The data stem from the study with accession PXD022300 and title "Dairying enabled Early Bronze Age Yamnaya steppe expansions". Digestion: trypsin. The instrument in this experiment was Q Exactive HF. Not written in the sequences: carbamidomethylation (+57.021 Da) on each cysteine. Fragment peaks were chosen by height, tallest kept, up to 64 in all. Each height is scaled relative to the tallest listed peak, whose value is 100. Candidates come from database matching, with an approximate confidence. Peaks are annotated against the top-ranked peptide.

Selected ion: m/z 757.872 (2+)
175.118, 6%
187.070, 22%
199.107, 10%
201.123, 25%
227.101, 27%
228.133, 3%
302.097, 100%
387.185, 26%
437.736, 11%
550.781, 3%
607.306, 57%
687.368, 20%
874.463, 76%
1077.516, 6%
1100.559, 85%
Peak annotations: [(607.31, "y5"), (874.46, "y8 +PGI"), (437.74, "y8²⁺"), (1100.56, "y10 +PE"), (550.78, "y10²⁺"), (187.07, "b2 +GE"), (302.10, "b3 +D"), (199.11, "int(PE-CO)"), (227.10, "int(PE)")]
Matches:
1) GEDIPEPGIPESFK (90%)
Chemical formula: C68H103N15O24
Calculated mass: 1513.7300 Da
Residues the ladder does not order: G1-E2, P5-E6, P7-I9, P10-K14